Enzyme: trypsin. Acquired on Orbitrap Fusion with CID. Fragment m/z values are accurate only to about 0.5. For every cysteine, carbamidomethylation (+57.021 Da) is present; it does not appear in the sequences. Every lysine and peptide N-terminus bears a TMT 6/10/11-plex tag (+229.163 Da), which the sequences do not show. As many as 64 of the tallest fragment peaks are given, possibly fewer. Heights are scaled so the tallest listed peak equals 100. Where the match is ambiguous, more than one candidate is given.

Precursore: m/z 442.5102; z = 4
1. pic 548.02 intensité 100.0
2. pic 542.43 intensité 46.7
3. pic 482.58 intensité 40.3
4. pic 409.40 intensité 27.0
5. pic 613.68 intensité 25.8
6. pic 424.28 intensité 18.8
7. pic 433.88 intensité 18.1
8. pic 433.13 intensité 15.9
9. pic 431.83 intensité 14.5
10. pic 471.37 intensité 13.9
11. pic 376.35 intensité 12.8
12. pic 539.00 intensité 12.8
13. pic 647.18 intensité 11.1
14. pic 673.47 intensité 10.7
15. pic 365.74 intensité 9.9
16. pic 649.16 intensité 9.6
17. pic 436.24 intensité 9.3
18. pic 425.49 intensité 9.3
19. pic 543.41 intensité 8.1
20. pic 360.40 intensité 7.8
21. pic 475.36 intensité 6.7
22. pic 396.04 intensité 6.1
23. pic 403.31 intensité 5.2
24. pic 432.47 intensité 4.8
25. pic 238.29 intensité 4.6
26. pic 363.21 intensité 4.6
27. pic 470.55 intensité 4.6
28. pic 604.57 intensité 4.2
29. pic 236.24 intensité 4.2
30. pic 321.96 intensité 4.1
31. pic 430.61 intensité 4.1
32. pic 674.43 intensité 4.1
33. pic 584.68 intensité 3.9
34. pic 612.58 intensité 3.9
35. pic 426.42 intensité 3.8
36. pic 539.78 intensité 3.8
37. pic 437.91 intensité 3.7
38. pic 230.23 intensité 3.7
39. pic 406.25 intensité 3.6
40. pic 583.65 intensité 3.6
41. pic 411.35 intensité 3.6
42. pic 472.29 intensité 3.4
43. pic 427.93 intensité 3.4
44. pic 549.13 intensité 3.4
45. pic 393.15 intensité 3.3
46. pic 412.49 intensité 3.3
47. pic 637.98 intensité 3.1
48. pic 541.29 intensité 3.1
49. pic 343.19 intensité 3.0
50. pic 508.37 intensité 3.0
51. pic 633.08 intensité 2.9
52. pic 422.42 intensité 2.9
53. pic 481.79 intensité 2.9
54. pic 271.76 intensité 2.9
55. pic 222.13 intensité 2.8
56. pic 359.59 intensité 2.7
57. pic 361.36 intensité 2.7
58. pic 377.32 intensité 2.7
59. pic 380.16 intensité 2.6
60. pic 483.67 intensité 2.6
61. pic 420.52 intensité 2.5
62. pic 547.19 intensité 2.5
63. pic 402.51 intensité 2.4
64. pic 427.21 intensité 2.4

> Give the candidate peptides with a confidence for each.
{"LQAMMTHLHVK": "firm"}

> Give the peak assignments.
548.02: y7(2+); 542.43: b3; 482.58: y6(2+); 409.40: y8(3+); 613.68: y8(2+); 433.13: y9(3+); 431.83: y5(2+) or b9(3+); 471.37: b2; 376.35: y1; 539.00: y7-H2O(2+); 647.18: b9(2+); 673.47: b4; 365.74: y7(3+); 649.16: y9(2+); 543.41: b3 isotope; 475.36: y2; 674.43: b4 isotope; 472.29: b2 isotope; 377.32: y1 isotope

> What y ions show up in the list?
y1, y2, y6, y7, y8 and y9.

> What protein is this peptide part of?
Forkhead box protein P1 (Foxp1, P58462), residues 390 to 400.

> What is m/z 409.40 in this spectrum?
Peak m/z 409.40 -> y8(3+): the last 8 residues (MMTHLHVK), charge 3+.

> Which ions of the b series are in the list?
b2, b3, b4 and b9.